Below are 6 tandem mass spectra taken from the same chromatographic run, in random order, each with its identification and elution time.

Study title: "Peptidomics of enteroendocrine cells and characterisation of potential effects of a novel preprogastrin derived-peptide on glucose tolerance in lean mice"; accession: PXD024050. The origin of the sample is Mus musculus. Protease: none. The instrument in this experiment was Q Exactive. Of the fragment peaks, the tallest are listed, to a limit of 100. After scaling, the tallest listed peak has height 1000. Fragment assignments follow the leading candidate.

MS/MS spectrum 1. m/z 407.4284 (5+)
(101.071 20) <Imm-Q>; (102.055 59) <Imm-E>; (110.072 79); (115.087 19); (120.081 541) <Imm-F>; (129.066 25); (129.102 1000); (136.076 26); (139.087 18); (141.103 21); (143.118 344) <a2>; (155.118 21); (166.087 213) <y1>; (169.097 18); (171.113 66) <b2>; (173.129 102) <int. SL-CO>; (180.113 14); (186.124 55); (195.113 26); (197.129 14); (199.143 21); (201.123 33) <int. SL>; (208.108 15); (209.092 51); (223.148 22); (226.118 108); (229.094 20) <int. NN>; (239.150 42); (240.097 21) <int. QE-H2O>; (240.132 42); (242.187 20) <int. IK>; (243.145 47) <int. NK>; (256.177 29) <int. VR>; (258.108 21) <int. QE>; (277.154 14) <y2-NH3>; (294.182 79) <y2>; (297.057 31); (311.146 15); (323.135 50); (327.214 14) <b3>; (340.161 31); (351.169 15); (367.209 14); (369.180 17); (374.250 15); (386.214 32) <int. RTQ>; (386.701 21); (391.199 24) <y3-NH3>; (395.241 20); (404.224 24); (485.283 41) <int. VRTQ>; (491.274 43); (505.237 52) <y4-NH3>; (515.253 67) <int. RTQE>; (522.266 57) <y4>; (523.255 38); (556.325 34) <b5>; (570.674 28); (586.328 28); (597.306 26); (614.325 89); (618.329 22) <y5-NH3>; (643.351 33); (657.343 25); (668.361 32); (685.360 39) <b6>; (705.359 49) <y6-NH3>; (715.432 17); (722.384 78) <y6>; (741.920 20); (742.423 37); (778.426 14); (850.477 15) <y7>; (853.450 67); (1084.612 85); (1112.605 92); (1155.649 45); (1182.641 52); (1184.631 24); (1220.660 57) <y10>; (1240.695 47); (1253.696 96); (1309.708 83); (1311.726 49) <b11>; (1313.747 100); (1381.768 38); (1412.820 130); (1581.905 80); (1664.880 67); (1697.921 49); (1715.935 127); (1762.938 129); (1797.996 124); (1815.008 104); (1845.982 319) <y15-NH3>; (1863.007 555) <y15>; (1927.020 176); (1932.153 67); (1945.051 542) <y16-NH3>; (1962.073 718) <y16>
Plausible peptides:
- AVRTQEKEQIKSLNNKF (confident, 99%)
Elution time: 31.4 minutes

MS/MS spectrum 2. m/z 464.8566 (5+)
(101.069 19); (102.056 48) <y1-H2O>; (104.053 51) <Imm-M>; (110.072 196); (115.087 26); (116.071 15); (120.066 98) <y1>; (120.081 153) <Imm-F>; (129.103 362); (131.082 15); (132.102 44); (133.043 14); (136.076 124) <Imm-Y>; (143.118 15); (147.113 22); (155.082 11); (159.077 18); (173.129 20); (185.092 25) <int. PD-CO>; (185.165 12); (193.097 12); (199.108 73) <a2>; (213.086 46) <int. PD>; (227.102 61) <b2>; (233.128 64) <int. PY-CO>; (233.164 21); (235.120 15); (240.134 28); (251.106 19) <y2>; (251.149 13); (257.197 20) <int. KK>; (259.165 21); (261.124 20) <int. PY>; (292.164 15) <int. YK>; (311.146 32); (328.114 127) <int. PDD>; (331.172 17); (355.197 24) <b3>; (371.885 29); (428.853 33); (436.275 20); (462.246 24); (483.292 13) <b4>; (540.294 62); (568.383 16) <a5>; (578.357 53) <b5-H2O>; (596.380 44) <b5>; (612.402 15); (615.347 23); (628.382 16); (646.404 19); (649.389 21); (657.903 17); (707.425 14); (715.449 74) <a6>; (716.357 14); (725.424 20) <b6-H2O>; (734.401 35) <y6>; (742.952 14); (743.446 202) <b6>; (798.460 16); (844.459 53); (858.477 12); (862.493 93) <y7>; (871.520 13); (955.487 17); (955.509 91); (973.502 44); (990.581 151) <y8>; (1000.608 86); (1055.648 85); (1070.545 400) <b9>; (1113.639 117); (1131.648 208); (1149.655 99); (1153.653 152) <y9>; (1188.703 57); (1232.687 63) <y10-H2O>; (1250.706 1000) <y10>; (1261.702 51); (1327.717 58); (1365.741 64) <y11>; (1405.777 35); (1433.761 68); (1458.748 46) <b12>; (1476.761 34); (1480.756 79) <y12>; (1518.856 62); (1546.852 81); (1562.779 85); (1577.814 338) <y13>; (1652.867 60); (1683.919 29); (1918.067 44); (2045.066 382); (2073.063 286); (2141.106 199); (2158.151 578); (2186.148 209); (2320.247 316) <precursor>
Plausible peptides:
- PEKKLFPDDPYKKARQKMT (confident, 99%)
Elution time: 32.9 minutes

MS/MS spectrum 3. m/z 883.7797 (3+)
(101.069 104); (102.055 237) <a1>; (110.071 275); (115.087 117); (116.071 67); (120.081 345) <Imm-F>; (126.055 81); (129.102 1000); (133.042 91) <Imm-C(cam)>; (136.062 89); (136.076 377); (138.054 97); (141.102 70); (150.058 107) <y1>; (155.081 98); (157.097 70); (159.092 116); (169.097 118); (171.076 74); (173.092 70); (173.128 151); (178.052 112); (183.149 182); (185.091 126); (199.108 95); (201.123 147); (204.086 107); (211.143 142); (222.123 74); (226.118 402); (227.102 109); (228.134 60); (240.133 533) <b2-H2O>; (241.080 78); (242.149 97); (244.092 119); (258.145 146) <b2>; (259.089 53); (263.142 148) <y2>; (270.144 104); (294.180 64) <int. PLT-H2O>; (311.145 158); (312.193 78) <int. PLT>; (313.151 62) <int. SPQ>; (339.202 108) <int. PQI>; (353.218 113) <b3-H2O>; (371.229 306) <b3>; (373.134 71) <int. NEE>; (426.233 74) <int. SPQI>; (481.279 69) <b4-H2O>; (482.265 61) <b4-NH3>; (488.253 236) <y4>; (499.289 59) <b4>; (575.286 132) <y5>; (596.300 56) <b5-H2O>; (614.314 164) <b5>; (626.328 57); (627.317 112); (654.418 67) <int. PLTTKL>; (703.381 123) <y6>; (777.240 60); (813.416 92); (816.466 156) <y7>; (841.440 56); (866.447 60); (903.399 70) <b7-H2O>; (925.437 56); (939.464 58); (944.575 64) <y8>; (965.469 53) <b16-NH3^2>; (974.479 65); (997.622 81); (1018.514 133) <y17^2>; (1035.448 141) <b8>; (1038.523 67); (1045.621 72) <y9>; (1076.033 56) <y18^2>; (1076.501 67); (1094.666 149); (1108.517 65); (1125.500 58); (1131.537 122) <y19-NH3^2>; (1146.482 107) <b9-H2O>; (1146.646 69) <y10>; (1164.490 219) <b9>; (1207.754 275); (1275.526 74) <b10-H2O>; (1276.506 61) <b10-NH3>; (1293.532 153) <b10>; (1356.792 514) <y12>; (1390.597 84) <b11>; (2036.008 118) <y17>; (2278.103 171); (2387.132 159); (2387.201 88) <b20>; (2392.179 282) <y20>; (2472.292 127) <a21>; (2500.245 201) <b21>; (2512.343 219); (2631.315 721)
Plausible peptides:
- EKIQDC[Carbamidomethyl]FNEEPLTTKLKSPQIM (confident, 99%)
Elution time: 53.3 minutes

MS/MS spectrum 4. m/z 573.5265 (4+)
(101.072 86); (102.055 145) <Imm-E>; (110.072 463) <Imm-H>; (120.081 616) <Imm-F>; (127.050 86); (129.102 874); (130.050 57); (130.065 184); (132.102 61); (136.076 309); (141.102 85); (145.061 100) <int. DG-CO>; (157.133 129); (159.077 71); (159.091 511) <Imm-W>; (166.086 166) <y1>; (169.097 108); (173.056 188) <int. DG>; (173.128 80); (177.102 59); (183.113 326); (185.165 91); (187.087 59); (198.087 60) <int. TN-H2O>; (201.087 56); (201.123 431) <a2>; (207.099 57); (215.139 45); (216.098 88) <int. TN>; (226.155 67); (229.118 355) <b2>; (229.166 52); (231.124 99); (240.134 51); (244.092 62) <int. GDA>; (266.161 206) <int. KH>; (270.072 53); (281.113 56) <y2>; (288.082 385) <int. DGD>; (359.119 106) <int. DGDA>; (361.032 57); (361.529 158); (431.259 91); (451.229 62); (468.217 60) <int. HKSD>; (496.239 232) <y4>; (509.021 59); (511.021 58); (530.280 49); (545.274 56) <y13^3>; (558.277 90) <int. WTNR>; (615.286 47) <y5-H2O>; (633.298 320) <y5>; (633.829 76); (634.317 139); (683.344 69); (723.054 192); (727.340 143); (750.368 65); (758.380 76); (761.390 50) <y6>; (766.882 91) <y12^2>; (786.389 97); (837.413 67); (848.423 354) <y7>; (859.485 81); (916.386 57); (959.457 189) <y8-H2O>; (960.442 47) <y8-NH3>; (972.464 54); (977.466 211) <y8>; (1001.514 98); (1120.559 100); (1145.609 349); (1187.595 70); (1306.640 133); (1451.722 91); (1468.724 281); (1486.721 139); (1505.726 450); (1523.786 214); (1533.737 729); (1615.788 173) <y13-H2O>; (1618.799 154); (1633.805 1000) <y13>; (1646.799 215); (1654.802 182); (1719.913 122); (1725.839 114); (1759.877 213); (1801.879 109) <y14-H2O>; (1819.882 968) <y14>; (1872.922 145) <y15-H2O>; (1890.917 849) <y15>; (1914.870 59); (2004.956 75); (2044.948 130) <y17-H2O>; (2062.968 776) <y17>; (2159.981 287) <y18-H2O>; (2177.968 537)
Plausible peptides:
- LDGDAWTNRWVESKHKSDF (confident, 99%)
Elution time: 45.1 minutes

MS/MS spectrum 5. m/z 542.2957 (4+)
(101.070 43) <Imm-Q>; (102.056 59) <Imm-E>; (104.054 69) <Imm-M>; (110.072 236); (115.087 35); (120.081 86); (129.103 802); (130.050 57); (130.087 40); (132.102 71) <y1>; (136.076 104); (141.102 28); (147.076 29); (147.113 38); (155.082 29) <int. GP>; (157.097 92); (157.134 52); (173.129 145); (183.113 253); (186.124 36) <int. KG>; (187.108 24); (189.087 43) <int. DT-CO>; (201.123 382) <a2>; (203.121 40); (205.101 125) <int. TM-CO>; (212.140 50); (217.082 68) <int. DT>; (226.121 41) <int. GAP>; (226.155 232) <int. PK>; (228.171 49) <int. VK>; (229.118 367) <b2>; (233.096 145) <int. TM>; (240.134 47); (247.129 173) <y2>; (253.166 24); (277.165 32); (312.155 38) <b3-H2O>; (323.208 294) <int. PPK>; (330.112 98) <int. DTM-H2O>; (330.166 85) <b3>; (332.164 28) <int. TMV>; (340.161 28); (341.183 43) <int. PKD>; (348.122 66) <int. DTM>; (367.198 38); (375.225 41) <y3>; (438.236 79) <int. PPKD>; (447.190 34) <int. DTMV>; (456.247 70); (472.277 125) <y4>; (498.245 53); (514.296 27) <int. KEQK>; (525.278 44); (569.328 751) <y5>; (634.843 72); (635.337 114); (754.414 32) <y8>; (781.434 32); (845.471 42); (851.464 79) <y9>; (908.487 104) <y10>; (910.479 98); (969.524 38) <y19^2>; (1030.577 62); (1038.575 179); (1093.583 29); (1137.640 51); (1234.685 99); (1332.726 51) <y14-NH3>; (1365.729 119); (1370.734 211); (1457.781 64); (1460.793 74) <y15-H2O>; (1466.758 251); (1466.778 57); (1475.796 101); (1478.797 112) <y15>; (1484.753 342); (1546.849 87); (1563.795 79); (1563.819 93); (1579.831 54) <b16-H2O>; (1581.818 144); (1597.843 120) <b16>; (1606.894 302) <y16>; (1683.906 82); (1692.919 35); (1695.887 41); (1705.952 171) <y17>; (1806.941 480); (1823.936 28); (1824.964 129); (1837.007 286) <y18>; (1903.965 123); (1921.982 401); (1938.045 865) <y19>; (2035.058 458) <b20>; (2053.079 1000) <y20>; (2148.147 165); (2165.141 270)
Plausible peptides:
- LDTMVKEQKGKGPGGAPPKDL (confident, 99%)
Elution time: 32.9 minutes

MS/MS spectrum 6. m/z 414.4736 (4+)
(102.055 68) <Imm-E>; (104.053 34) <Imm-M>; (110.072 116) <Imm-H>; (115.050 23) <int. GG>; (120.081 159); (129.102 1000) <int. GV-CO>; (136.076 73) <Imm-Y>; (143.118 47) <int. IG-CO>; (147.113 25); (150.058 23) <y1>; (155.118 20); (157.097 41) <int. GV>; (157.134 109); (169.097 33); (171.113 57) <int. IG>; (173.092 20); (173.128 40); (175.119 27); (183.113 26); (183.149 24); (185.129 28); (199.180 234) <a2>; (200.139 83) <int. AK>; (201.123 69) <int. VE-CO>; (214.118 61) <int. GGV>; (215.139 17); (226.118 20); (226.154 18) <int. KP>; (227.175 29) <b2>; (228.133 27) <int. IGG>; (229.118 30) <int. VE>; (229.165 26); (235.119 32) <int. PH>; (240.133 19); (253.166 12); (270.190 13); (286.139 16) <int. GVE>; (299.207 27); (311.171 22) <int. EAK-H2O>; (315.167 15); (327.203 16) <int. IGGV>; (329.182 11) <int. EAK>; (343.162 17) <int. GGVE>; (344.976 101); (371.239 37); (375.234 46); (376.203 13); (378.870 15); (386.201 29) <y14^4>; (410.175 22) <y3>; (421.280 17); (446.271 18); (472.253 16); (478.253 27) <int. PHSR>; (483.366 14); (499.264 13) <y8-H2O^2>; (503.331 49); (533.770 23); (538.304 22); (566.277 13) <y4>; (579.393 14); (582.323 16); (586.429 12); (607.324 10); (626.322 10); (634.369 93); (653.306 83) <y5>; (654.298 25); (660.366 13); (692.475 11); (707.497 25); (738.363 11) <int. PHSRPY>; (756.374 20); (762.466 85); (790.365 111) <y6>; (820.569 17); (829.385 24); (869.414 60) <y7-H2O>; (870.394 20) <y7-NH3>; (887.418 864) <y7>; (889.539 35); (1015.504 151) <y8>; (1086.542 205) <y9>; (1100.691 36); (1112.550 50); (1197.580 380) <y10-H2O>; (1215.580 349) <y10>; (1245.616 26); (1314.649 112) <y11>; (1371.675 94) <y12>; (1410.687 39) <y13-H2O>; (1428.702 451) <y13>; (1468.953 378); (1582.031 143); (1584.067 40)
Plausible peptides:
- IIGGVEAKPHSRPYM (confident, 99%)
Elution time: 34.6 minutes